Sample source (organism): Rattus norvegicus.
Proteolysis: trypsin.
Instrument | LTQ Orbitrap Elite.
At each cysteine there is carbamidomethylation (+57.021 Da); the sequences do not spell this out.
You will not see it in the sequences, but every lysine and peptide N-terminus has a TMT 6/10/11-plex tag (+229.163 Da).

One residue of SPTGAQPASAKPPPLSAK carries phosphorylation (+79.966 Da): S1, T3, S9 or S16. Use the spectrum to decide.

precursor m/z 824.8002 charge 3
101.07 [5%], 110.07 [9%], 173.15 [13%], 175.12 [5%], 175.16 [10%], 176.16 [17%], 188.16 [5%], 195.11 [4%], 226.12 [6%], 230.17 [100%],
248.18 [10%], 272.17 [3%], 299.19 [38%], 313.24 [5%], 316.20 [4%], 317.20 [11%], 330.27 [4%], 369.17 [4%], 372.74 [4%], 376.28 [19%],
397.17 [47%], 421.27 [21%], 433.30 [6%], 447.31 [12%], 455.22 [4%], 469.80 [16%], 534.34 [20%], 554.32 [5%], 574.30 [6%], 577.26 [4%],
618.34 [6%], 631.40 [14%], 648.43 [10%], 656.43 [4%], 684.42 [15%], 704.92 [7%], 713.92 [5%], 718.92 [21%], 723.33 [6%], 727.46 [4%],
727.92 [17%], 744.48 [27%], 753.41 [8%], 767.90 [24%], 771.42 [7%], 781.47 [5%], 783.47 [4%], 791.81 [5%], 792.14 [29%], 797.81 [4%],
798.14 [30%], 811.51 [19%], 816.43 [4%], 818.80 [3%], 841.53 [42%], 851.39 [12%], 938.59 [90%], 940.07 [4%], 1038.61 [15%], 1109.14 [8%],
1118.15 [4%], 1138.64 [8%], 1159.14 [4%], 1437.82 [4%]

Evidence: b(1) at 397.17 and y(17)++ at 1038.61. Fits S1. Does not fit T3. With the modification on S1 there is a fit to b(1) at 397.17, y(12)++ at 811.51 and y(17)++ at 1038.61; with it on S9 there is not. Ion(s) b(1) at 397.17, y(6) at 841.53 and y(7) at 938.59: match for S1, no match for S16. Modified at S1: S(+79.97)PTGAQPASAKPPPLSAK.

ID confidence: 0.99
Peak identities: 101.07 Imm-Q | 195.11 int(PP) | 226.12 int(QP) | 230.17 intact tag | 369.17 a(1) | 372.74 y(5)++ | 376.28 y(1) | 397.17 b(1) | 421.27 y(6)++ | 447.31 y(2) | 455.22 int(PTGAQ) | 469.80 y(7)++ | 534.34 y(3) | 577.26 b(3)-H2O | 648.43 y(8)++ | 684.42 int(PASAK) | 718.92 b(11)-H3PO4++ | 723.33 b(5) | 727.46 y(10)++ | 744.48 y(5) | 753.41 b(6)-H3PO4 | 767.90 b(11)++ | 792.14 precursor-H3PO4+++ | 811.51 y(12)++ | 816.43 b(12)++ | 818.80 precursor-H2O+++ | 841.53 y(6) | 851.39 b(6) | 938.59 y(7) | 1038.61 y(17)++